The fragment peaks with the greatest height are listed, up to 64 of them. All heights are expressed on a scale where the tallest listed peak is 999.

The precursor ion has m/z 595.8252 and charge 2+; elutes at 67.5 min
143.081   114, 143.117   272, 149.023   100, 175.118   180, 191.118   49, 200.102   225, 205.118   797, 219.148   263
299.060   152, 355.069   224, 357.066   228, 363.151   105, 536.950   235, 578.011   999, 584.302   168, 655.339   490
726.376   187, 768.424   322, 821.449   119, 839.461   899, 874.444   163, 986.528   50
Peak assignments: [(143.081, "b2"), (200.102, "b3"), (205.118, "y2"), (655.339, "b8"), (768.424, "b9"), (839.461, "b10"), (986.528, "b11")]
Top hit: AAGIGGEVIAFVS, probability 99%
Chemical formula: C54H87N13O17
Precursor error: +1.3 ppm
Backbone bonds with an ion: 6 of 12
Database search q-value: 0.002
Measured neutral mass: 1189.636 Da
Order not shown by the fragments: I4-V8, V12-S13

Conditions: Recorded for this sample: organism: Homo sapiens; material: dental calculus (ancient). The digest was prepared with trypsin. Run on Q Exactive HF.